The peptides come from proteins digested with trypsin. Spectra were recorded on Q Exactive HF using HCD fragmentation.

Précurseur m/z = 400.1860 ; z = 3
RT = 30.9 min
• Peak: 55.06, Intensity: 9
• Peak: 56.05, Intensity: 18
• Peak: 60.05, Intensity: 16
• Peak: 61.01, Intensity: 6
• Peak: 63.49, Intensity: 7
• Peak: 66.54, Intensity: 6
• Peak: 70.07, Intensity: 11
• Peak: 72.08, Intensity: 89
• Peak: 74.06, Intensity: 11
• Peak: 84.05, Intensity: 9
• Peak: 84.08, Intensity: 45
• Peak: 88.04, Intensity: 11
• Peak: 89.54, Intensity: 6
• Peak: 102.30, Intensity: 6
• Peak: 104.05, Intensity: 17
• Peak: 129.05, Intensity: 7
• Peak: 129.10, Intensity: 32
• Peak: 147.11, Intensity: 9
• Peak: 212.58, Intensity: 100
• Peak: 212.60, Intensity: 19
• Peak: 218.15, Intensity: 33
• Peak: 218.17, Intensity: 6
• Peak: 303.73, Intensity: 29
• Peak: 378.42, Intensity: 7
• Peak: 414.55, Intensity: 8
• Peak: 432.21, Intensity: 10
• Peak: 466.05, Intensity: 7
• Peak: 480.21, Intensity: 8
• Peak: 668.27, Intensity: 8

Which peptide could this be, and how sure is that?
- DKTSVGMM[Oxidation]DAK, probability 85%
- DKTSVGM[Oxidation]MDAK, probability 10%
The fragments leave the site open.

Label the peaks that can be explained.
147.11 y1; 74.06 y1^2; 218.15 y2; 480.21 y4; 668.27 y6; 432.21 b4; 129.10 y1-H2O; 88.04 a1; 60.05 imm S; 72.08 imm V; 84.08 imm K-NH3; 104.05 imm M